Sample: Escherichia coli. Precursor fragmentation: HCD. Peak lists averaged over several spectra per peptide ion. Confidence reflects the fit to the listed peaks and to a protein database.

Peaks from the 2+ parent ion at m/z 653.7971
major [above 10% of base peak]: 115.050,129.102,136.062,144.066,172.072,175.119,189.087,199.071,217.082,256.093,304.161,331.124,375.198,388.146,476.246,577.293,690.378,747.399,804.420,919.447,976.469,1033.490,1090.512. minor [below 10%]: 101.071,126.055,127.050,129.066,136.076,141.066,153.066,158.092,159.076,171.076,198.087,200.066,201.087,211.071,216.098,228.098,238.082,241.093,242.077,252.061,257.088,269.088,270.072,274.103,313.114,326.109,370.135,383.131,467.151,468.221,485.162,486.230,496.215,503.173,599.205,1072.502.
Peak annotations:
175.119 y1
304.161 y2
375.198 y3
476.246 y4
577.293 y5
690.378 y6
747.399 y7
804.420 y8
919.447 y9
976.469 y10
1033.490 y11
1090.512 y12
217.082 b2
274.103 b3
331.124 b4
388.146 b5
503.173 b6
158.092 y1-NH3
1072.502 y12-H2O
199.071 b2-H2O
256.093 b3-H2O
313.114 b4-H2O
370.135 b5-H2O
485.162 b6-H2O
599.205 b8-H2O
189.087 a2
115.050 int(GG)
141.066 int(TG-H2O)
159.076 int(TG)
172.072 int(GGG)
198.087 int(TGG-H2O)
201.087 int(AE)
216.098 int(TGG)
What it could be:
#1 DTGGGDGGLTTAER, probability 0.99
Mods: none; Molecular formula: C50H83N17O24; Theoretical neutral mass: 1305.5797 Da; Intensity explained: 82%; Backbone bonds with an ion: 12 of 13